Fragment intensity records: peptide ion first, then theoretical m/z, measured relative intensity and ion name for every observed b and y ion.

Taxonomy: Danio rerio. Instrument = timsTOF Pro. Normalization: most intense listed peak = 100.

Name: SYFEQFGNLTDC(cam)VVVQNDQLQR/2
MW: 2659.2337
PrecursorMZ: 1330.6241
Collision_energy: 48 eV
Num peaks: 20
303.178 33 y2
398.171 36 b3
416.262 93 y3
527.214 70 b4
544.320 17 y4
655.272 100 b5
659.347 61 y5
773.390 90 y6
802.341 45 b6
859.362 32 b7
901.449 88 y7
973.405 32 b8
1000.517 83 y8
1086.489 35 b9
1099.585 22 y9
1187.537 55 b10
1198.654 41 y10
1462.594 36 b12
1473.711 30 y12
1574.759 58 y13

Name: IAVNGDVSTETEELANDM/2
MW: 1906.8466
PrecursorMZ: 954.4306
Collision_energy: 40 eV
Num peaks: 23
265.085 41 y2
284.197 17 b3
379.128 76 y3
398.240 59 b4
450.165 48 y4
455.261 12 b5
563.249 84 y5
570.288 27 b6
669.357 87 b7
692.292 49 y6
756.389 11 b8
821.335 34 y7
857.436 63 b9
922.382 30 y8
986.479 82 b10
1051.425 24 y9
1087.527 23 b11
1152.473 31 y10
1216.569 35 b12
1239.505 100 y11
1345.612 11 b13
1458.696 80 b14
1529.733 11 b15

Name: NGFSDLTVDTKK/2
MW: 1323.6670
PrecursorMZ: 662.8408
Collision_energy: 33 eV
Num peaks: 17
275.208 18 y2
319.140 42 b3
376.255 100 y3
406.172 17 b4
491.282 63 y4
521.199 46 b5
590.351 40 y5
634.283 11 b6
691.398 84 y6
735.331 31 b7
804.483 65 y7
834.399 23 b8
919.509 19 y8
949.426 35 b9
1006.542 62 y9
1050.474 36 b10
1153.610 55 y10

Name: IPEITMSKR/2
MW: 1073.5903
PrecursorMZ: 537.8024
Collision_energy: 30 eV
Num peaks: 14
211.144 3 b2
303.214 4 y2
340.187 28 b3
390.246 17 y3
453.271 5 b4
521.286 32 y4
554.318 3 b5
622.334 84 y5
685.359 1 b6
735.418 100 y6
772.391 1 b7
864.461 43 y7
900.486 1 b8
961.514 60 y8